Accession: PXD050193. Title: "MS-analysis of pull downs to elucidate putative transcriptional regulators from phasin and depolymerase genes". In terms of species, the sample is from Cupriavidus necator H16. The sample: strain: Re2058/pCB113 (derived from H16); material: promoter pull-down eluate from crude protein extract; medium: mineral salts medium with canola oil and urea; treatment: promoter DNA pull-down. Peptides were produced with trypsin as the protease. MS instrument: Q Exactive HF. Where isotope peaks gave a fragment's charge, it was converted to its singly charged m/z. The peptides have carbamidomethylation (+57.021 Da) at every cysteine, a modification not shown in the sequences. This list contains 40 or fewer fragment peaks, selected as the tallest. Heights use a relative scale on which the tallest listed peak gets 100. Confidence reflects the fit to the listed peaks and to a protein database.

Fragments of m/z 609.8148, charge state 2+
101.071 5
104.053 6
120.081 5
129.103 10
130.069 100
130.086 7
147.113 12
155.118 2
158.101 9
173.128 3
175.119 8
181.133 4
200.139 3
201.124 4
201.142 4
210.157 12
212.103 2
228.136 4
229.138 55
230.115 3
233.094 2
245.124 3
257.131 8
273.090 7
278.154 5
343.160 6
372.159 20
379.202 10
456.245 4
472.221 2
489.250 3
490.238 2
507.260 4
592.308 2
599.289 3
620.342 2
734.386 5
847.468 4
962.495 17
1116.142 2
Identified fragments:
mz,ion
147.11,y1
278.15,y2
379.20,y3
507.26,y4
620.34,y5
734.39,y6
847.47,y7
962.50,y8
257.13,b2
372.16,b3
599.29,b5
129.10,y1-18
130.09,y1-17
489.25,y4-18
490.24,y4-17
229.14,a2
200.14,int(LN-28)
212.10,int(QT-18)
228.14,int(LN)
230.12,int(QT)
233.09,int(TM)
343.16,int(DLN)
456.25,int(DLNL)
101.07,imm(Q)
104.05,imm(M)
Best hit: (+26)-VMDLNLQTMK 0.85
PTMs: an acetaldehyde adduct on the N-terminus
Error: +0.2 ppm
Bonds covered: 8 of 9
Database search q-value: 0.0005
From protein: Phasin (phaP2, Q7WXD2)
Protein's organism: Cupriavidus necator
Observed mass: 1217.615 Da
Stretches of unproven order: V1-M2